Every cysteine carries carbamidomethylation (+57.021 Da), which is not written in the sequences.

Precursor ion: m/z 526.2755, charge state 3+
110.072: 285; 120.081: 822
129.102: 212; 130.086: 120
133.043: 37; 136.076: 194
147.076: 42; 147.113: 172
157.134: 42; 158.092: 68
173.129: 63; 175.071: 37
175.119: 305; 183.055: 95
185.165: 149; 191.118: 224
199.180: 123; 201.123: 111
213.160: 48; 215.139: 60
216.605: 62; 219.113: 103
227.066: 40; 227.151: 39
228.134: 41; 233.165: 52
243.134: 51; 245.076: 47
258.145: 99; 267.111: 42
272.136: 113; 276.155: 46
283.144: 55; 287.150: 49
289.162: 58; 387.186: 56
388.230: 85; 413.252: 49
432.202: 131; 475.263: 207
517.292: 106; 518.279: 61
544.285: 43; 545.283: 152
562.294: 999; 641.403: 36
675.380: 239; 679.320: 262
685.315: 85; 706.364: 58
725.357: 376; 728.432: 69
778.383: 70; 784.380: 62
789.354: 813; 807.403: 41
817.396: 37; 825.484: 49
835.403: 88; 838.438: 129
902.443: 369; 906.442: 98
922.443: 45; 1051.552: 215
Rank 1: RQM[+15.9949]IEDLISSVNR (99%)
Calculated mass: 1575.8039 Da; Precursor mass error: +0.5 ppm; Intensity explained: 47%; Backbone bonds with an ion: 9 of 12; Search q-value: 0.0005; Termini: one end was not made by the enzyme; Residues the ladder does not order: R1-M3, E5-D6
Fragment matches:
y1-NH3 158.092
y1 175.119
b3++ 216.605
y2-NH3 272.136
y2 289.162
y3 388.230
b3 432.202
y4 475.263
a4 517.292
y5-H2O 544.285
b4 545.283
y5 562.294
y6 675.380
b6-CH4SO 725.357
b6 789.354
b7-CH4SO 838.438
b7 902.443

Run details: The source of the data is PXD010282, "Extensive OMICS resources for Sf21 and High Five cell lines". Species in the dataset: Spodoptera frugiperda and Trichoplusia ni. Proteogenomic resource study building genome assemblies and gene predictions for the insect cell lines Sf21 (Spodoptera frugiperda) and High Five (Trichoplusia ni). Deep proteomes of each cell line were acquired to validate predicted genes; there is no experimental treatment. Recorded for this sample: strain: Sf21; material: cells; extract: tryptic peptides, high pH reversed-phase prefractionated; method: MaxQuant Andromeda peak list, HCD FTMS. Proteins were digested with trypsin. These are deconvoluted peaks, so an ion of higher charge, the precursor included, can appear at its 1+ m/z.